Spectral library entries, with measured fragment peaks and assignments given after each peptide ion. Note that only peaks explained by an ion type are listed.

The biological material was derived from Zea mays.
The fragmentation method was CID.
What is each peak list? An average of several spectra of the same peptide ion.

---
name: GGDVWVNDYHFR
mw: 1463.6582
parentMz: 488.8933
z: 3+
mass: [851.37,950.43,560.25,737.33,622.30,568.76,475.72,459.24,230.07,322.18,426.19,834.34,515.22,933.41,442.21]
height: [100,45,36,32,31,26,17,17,13,11,11,10,7,7,5]
annotation: ["y6","y7","y8-NH3^2","y5","y4","y8^2","y7^2","y3","b3","y2","y6^2","y6-NH3","b5","y7-NH3","y3-NH3"]
Reliability: 99%

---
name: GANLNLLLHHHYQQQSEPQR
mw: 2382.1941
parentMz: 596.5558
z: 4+
mass: [616.29,787.85,400.22,752.38,714.36,744.35,844.39,957.97,957.48,676.67,872.41,835.89,747.36,892.40,650.79,1014.50,747.88,547.27,901.42,719.33,756.39,900.93,727.34,884.44,710.81,948.48]
height: [100,92,90,67,54,53,53,53,50,41,40,39,37,31,30,29,26,25,25,24,22,19,17,16,16,15]
annotation: ["y5","y12^2","y3","y18^3","y17^3","y6","y13^2","y15^2 13C","y15^2","y16^3","y7","y13-NH3^2","b13-H2O^2","y14-NH3^2","y10^2","y16^2","b13-NH3^2","b14^3","y14^2 13C","y11^2","b13^2","y14^2","y6-NH3","b15^2","y11-NH3^2","y15-H2O^2"]
Reliability: 99%